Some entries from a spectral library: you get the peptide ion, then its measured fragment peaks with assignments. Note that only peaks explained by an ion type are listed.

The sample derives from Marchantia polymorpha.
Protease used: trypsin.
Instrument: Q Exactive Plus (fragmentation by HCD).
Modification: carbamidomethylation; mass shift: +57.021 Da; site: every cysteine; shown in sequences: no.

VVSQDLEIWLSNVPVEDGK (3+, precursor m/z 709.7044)
159.091 60 imm W
169.134 5 int(VP-CO)
171.149 32 a2
186.123 6 y2-H2O
197.128 5 int(VP)
199.144 18 b2
201.123 5 int(LS)
202.082 10 int(SN)
204.134 10 y2
272.174 6 int(IW-CO)
300.171 6 int(IW)
301.148 5 y3-H2O
315.165 5 int(VSQ)
319.161 11 y3
322.665 10 y6(2+)
331.123 8 int(SQD)
358.158 5 int(DLE)
430.192 7 y4-H2O
441.197 13 int(PVED)
448.202 12 y4
471.241 5 int(DLEI)
626.312 9 y6-H2O
644.323 100 y6
743.391 14 y7
771.386 14 b7
857.431 12 y8
884.470 20 b8
944.465 36 y9
1057.554 12 y10
1070.549 12 b9
1243.633 5 y11
Estimated confidence: firm

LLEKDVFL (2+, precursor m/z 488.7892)
102.055 7 imm E
120.081 100 imm F
132.102 46 y1
199.180 70 a2
227.175 20 b2
240.134 11 int(EK-H2O)
258.144 7 int(EK)
279.169 18 y2
343.197 5 int(KDV)
355.160 6 int(EKD-H2O)
373.170 9 int(EKD)
472.239 13 int(EKDV)
486.256 6 int(LEKD)
599.339 12 b5
621.362 7 y5
670.411 10 a6
698.406 29 b6
732.390 12 y6-H2O
750.402 23 y6
845.474 13 b7
863.483 11 y7
Estimated confidence: firm

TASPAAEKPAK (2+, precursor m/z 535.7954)
129.102 27 y1-H2O
141.102 7 int(PA-CO)
145.097 43 a2
147.113 19 y1
157.097 12 int(SP-CO)
169.097 10 int(PA)
173.092 65 b2
185.092 13 int(SP)
238.118 7 int(ASP-H2O)
256.129 7 int(ASP)
260.124 22 b3
315.203 16 y3
397.231 9 y8-H2O(2+)
406.237 100 y8(2+)
440.747 25 y9-H2O(2+)
443.299 10 y4
449.753 70 y9(2+)
497.270 11 int(PAAEK)
526.786 7 p-H2O(2+)
572.337 9 y5
643.377 25 y6
714.413 25 y7
811.466 55 y8
898.498 23 y9
Estimated confidence: firm